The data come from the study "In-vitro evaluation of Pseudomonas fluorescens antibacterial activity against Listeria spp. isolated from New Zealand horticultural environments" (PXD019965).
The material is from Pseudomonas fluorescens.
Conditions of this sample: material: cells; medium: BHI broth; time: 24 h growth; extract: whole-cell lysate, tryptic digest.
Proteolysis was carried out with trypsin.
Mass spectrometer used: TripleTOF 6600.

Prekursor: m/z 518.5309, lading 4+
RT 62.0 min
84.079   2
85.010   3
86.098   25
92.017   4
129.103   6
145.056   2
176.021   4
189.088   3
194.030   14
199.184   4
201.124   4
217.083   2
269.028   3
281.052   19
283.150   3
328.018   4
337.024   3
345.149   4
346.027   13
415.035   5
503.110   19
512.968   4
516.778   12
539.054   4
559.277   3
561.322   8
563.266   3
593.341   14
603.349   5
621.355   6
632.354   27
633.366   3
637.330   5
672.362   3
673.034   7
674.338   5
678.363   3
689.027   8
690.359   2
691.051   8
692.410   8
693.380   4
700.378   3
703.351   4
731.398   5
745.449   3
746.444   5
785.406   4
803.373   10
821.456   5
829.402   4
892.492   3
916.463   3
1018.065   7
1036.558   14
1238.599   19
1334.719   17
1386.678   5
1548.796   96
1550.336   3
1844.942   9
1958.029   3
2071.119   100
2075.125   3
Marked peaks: 731.398 y6 | 693.380 y13(2+) | 1844.942 y17 | 1958.029 y18 +L | 129.103 y1-H2O | 201.124 y2-NH3 | 785.406 y7-NH3 | 199.184 a2 | 84.079 immonium K-NH3 | 86.098 immonium L/I
Rank 1: LLDDTKVLAGDQADELRAK - 0.60